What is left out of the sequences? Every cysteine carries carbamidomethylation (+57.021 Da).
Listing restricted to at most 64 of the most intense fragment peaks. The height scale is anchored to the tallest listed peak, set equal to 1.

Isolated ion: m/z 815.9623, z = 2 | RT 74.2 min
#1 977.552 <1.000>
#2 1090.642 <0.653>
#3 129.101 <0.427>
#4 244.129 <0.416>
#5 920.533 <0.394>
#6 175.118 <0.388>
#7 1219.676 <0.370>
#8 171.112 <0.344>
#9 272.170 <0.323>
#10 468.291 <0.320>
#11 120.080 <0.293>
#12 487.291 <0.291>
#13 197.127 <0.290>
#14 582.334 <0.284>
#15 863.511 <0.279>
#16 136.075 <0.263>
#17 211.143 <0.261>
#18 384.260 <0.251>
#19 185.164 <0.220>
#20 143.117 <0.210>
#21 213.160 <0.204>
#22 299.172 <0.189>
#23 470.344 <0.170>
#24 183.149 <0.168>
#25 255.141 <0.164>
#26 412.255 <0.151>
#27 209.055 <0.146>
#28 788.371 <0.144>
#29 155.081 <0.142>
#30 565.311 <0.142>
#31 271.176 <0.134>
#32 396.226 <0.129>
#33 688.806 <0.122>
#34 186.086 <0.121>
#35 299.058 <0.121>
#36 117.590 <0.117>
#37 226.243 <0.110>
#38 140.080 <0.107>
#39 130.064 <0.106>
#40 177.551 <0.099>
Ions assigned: {"y10+": 977.55, "y11+": 1090.64, "y9+": 920.53, "y1+": 175.12, "y12+": 1219.68, "internal GL": 171.11, "y2+": 272.17, "y4+": 468.29, "internal PV": 197.13, "y5+": 582.33, "y8+": 863.51, "a5+": 384.26, "internal GL-CO": 143.12, "b4+": 299.17, "y2-NH3+": 255.14, "b5+": 412.26, "internal GP": 155.08, "y5-NH3+": 565.31, "a4+": 271.18, "internal PAIN": 396.23}
Candidate: AGLGLEIGGPAINPVPR
Match confidence: high, 99%
Molecular formula: C73H123N21O21 | Precursor mass error: -6.2 ppm | Bonds covered: 10 of 16 | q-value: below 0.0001 | Protein match: Cobalt-precorrin-5B C(1)-methyltransferase (cbiD, A0A0K2GAP4) | Location: 101-117 | Taxon: Nitrospira moscoviensis | Observed mass: 1629.910 Da | Order taken from the database: A1-G4, P10-I12, P14-V15

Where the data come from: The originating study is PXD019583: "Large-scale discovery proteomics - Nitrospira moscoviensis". Organism of origin: Nitrospira moscoviensis. Recorded for this sample: run type: fraction series; strain: M-1; genome: NZ_CP011801.1; material: cells; medium: NOB mineral salts medium with nitrite; setting: membrane bioreactor, steady state; extract: soluble protein fraction, high pH reversed-phase fractionated; fraction: high pH fraction 6. Enzymatic digestion was performed using trypsin. Data acquired on Q Exactive.